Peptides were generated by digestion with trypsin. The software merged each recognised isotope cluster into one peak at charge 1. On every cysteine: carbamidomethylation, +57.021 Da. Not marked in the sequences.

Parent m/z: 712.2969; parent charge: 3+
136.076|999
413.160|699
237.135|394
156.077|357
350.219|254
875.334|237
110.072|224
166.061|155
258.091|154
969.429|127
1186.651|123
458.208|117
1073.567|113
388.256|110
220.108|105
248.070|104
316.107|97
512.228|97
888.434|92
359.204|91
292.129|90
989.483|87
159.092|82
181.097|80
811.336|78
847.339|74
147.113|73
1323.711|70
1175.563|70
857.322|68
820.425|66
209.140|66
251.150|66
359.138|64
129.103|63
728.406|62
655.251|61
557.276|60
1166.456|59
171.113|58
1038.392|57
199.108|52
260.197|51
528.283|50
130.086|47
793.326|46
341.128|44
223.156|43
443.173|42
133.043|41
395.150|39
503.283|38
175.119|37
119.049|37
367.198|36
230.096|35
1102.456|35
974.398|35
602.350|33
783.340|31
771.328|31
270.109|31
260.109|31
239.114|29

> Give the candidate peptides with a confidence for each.
HTM[+15.9949]GPDGYYQPTCVVPCH (prob. 0.99)

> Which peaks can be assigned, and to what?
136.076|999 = imm Y
413.160|699 = y3
237.135|394 = n/a
156.077|357 = y1
350.219|254 = n/a
875.334|237 = b8
110.072|224 = imm H
166.061|155 = n/a
258.091|154 = internal-PC
969.429|127 = y8
1186.651|123 = n/a
458.208|117 = internal-PTCV
1073.567|113 = n/a
388.256|110 = n/a
220.108|105 = n/a
248.070|104 = n/a
316.107|97 = y2
512.228|97 = y4
888.434|92 = n/a
359.204|91 = n/a
292.129|90 = internal-YQ
989.483|87 = n/a
159.092|82 = n/a
181.097|80 = internal-PT-18
811.336|78 = b8-64
847.339|74 = a8
147.113|73 = n/a
1323.711|70 = n/a
1175.563|70 = n/a
857.322|68 = b8-18
820.425|66 = n/a
209.140|66 = n/a
251.150|66 = n/a
359.138|64 = internal-PTC
129.103|63 = n/a
728.406|62 = n/a
655.251|61 = b6
557.276|60 = internal-PTCVV
1166.456|59 = b10
171.113|58 = internal-PT-28
1038.392|57 = b9
199.108|52 = internal-PT
260.197|51 = n/a
528.283|50 = n/a
130.086|47 = n/a
793.326|46 = n/a
341.128|44 = internal-PTC-18
223.156|43 = n/a
443.173|42 = b4
133.043|41 = imm C(cam)
395.150|39 = y3-18
503.283|38 = n/a
175.119|37 = n/a
119.049|37 = n/a
367.198|36 = n/a
230.096|35 = internal-PC-28
1102.456|35 = b10-64
974.398|35 = b9-64
602.350|33 = n/a
783.340|31 = n/a
771.328|31 = y6
270.109|31 = internal-GPD
260.109|31 = internal-CV
239.114|29 = b2

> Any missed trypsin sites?
Zero.

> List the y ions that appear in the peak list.
y1, y2, y3, y4, y6 and y8.

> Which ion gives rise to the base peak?
Peak m/z 136.076 -> imm Y: the immonium ion of tyrosine.